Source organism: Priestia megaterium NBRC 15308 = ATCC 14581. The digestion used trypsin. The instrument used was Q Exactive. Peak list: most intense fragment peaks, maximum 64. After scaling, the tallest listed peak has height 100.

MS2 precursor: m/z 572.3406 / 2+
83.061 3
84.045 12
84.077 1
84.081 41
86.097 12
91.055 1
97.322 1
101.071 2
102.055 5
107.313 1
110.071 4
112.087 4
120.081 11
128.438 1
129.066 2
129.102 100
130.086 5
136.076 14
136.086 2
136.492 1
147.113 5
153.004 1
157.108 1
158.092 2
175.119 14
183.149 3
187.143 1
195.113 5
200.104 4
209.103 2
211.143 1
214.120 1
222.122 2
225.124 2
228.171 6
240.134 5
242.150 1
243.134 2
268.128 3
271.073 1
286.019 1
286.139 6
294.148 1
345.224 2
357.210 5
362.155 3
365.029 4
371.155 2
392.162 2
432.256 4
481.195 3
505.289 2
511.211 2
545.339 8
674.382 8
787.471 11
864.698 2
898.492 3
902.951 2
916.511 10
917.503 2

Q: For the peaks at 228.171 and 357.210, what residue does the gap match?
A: The gap comes to 129.039. The residue that fits is glutamate (E), residue mass 129.043.

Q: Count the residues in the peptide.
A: The peptide has 10 residues.

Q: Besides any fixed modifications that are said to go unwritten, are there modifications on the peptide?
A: No.

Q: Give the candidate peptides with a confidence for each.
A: VKEIELSGIR
Probability correct: 99%
Other candidates: none

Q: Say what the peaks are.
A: y1 +R 175.119 | y3 +GI 345.224 | y4 +S 432.256 | y5 +L 545.339 | y6 +E 674.382 | y7 +I 787.471 | y8 +E 916.511 | b2 +VK 228.171 | b3 +E 357.210 | y1-H2O 157.108 | y1-NH3 158.092 | y8-H2O 898.492 | b2-NH3 211.143 | Imm-E-H2O 84.045 | Imm-K-NH3 84.081 | Imm-L/I 86.097 | Imm-E 102.055 | Imm-R-NH3 112.087

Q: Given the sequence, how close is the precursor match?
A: Expected m/z 572.3402; deviation +0.6 ppm.

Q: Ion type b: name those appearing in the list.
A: b2 and b3.